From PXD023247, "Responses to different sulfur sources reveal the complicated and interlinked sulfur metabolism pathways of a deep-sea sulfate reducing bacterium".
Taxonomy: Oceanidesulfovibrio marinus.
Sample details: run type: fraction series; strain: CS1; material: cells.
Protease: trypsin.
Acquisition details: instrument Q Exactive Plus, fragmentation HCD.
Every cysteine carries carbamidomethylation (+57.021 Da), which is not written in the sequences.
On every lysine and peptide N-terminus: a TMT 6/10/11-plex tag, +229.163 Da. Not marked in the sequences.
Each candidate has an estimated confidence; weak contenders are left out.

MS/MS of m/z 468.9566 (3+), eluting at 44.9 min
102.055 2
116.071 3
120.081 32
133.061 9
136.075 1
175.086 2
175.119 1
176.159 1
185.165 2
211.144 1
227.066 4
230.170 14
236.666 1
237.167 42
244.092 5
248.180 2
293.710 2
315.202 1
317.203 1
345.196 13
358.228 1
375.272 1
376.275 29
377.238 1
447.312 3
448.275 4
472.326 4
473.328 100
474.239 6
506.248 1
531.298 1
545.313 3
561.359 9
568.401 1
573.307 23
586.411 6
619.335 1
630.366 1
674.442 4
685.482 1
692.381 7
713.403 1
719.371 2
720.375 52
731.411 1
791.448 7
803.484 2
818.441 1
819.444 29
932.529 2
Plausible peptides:
  N[Deamidated]EVFVLPK, probability 99%
Chemical formula: C61[13C]8H111N11[15N]2O17
Intensity explained: 84%
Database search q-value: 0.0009
From protein: Adenosylhomocysteinase (ahcY, A0A6P1ZNC1)
Organism: Oceanidesulfovibrio marinus
Observed mass: 1403.848 Da
Residues the ladder does not order: none
Assignments: [(376.275, "y1"), (473.328, "y2"), (237.167, "y2^2+"), (586.411, "y3"), (293.710, "y3^2+"), (685.482, "y4"), (345.196, "b1"), (474.239, "b2"), (573.307, "b3"), (720.375, "b4"), (819.444, "b5"), (932.529, "b6"), (568.401, "y3-H2O"), (317.203, "a1"), (545.313, "a3"), (692.381, "a4"), (791.448, "a5"), (211.144, "internal LP"), (102.055, "E immonium"), (120.081, "F immonium"), (230.170, "whole tag")]